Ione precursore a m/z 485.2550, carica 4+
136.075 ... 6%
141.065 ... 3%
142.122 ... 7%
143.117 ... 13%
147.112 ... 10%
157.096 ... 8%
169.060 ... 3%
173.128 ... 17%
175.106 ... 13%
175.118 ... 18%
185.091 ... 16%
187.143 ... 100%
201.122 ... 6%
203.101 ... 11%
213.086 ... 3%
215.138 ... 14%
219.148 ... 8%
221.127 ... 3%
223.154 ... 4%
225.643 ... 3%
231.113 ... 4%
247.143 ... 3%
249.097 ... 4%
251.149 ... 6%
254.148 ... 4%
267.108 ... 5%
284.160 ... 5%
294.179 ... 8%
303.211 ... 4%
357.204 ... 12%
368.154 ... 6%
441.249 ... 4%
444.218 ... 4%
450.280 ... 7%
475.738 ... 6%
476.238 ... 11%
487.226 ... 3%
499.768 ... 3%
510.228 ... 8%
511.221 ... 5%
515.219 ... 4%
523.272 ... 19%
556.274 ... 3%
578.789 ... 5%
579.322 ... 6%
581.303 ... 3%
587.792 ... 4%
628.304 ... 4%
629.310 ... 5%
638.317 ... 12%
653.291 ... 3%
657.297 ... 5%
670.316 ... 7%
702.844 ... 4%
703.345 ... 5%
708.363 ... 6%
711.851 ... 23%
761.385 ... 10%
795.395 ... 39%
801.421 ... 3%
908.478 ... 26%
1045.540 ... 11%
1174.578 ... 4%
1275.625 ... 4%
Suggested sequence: TLTTVFTEHLSEEFKR [0.99]
Modifications: none
Molecular formula: C87H136N22O28
Mass error: +0.7 ppm
Share of listed intensity explained: 73%
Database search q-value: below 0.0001
Neutral mass: 1936.991 Da
Order taken from the database: T1-L2
Fragment matches:
ion	m/z
y1	175.118
y2	303.211
y3	450.280
y3 2+	225.643
y4	579.322
y5	708.363
y6	795.395
y7	908.478
y8	1045.540
y8 2+	523.272
y9	1174.578
y9 2+	587.792
y10	1275.625
y10 2+	638.317
y11 2+	711.851
y12 2+	761.385
b2	215.138
y9-H2O 2+	578.789
y10-H2O 2+	629.310
y11-H2O 2+	702.844
a2	187.143
internal TV-CO	173.128
internal TT-CO	175.106
internal TT-H2O	185.091
internal TV	201.122
internal TT	203.101
internal VF-CO	219.148
internal HL-CO	223.154
internal VF	247.143
internal EH-H2O	249.097
internal HL	251.149
internal EH	267.108
internal TEH	368.154
internal FTEH	515.219
y11-H2O 2+ M+1	703.345

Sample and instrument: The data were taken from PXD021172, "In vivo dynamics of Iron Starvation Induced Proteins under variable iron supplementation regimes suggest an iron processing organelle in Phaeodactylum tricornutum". Taxonomy: Phaeodactylum tricornutum. Sample details: material: cells. Proteolysis: trypsin. Spectrometer: Q Exactive Plus.